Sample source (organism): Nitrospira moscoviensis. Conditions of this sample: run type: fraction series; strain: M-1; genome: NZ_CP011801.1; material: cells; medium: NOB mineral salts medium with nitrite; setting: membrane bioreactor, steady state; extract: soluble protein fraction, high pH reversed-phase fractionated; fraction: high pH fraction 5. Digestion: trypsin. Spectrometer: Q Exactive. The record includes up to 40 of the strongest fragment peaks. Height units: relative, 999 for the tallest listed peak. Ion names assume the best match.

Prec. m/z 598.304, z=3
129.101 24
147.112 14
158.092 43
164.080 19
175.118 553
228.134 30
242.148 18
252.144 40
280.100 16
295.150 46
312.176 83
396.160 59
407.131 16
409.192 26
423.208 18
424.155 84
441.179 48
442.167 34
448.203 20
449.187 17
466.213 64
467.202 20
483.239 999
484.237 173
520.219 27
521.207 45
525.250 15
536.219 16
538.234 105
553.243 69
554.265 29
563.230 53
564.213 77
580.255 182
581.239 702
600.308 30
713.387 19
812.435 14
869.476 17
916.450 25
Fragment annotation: y1 at 175.118, y1-NH3 at 158.092, b5 2+ at 228.134, y7 at 916.450
Ranking:
* KPGATGDHLAQDIWQR | 0.60
Precursor neutral mass: 1791.890 Da